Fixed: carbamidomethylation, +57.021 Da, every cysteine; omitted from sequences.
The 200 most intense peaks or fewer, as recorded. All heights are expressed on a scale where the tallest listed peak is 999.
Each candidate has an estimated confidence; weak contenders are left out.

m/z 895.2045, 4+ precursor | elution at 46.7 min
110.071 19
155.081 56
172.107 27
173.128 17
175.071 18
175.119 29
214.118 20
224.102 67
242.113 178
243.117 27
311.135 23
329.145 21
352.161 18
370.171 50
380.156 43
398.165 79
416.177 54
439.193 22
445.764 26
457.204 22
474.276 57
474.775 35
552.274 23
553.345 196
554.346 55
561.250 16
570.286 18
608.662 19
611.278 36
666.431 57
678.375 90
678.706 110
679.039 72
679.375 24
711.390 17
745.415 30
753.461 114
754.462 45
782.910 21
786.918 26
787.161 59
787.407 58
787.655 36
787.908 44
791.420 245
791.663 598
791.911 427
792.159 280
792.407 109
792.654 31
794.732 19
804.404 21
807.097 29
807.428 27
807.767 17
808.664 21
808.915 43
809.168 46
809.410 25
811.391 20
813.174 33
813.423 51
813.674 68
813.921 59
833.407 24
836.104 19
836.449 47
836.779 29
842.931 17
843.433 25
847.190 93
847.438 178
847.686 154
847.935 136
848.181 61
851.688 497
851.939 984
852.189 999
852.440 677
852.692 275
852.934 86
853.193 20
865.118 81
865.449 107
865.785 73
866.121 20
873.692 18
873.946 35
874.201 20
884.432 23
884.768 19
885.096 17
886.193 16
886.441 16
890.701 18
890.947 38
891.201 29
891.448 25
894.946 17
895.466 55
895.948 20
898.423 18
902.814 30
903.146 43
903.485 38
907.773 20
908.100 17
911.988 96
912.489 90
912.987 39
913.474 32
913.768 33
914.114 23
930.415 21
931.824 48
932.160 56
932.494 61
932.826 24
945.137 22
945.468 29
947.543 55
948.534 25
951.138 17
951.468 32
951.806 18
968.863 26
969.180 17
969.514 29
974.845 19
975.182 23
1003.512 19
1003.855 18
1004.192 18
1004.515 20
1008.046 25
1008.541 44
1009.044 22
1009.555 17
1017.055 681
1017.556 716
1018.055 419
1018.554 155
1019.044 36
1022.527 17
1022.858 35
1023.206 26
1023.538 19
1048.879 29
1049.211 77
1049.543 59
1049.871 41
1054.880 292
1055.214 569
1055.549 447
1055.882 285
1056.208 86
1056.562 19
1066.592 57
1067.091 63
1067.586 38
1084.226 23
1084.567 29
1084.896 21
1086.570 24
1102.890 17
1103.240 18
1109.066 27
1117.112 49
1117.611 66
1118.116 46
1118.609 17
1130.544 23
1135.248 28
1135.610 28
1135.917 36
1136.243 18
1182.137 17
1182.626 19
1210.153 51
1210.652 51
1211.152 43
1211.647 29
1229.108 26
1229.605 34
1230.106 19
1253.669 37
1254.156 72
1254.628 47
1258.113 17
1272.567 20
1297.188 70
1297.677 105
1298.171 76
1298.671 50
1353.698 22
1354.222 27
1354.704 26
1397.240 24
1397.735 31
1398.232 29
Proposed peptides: {"SSPGSPGSQSLSSGETVPIPRPGPAQGDGHSLPPIAR": "very strong"}
Precursor error: -0.9 ppm
Organism: Homo sapiens
Precursor neutral mass: 3576.789 Da
Fragment ions: y35^4+ iso2 852.189; y35^4+ iso1 851.939; y20^2+ iso1 1017.556; y20^2+ 1017.055; y35^4+ iso3 852.440; y32^3+ iso1 1055.214; y35^4+ 851.688; y32^3+ iso2 1055.549; y20^2+ iso2 1018.055; y32^3+ 1054.880; y32^3+ iso3 1055.882; y5 553.345; int. SPG 242.113; y20^2+ iso3 1018.554; y7 753.461; y20^3+ iso1 678.706; y26^3+ iso1 865.449; y18^2+ 911.988; y20^3+ 678.375; y18^2+ iso1 912.489; y26^3+ 865.118; b5-H2O 398.165; y26^3+ iso2 865.785; y20^3+ iso2 679.039; y26^2+ 1297.188; int. SPG-H2O 224.102; y22^2+ iso1 1117.611; y21^2+ iso1 1067.091; y28^3+ iso2 932.494; y9^2+ 474.276; y6 666.431; y21^2+ 1066.592; y28^3+ iso1 932.160; y5 iso1 554.346; y9 947.543; b5 416.177; y24^2+ iso1 1210.652; y24^2+ 1210.153; int. PGSQ 370.171; y22^2+ 1117.112; y28^3+ 931.824; y22^2+ iso2 1118.116; y7 iso1 754.462; y20-NH3^2+ 1008.541; y24^2+ iso2 1211.152; y27^3+ iso1 903.146; y18^2+ iso2 912.987; y21^2+ iso2 1067.586; y27^3+ iso2 903.485; precursor-NH3^4+ 890.947; y25^2+ 1253.669; y9^2+ iso1 474.775; y31^3+ iso1 1022.858; y28^2+ iso1 1397.735; y27^3+ 902.814; y1 175.119; y28^2+ iso2 1398.232; precursor-NH3^4+ iso1 891.201; y24^3+ 807.097; y24^2+ iso3 1211.647; b36^3+ 1135.248; int. SPG iso1 243.117; y24^3+ iso1 807.428; y8^2+ 445.764; precursor-NH3^4+ iso2 891.448; y20-H2O^2+ 1008.046; y20^3+ iso3 679.375; y28^2+ 1397.240; y28^3+ iso3 932.826; b4-H2O 311.135; y20-NH3^2+ iso1 1009.044; int. PGSQS 457.204; b4 329.145; y26^3+ iso3 866.121; Imm-H 110.071; y30^3+ 1003.512; y25^3+ 836.104; y30^3+ iso2 1004.192; int. PGSQSL 570.286; precursor-H2O^4+ 890.701; b2 175.071; y30^3+ iso1 1003.855; y34^3+ 1102.890; y24^3+ iso2 807.767; y22^2+ iso3 1118.609; y31^3+ 1022.527; y21^3+ 711.390

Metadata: This one is from Homo sapiens. The fragmentation method was HCD.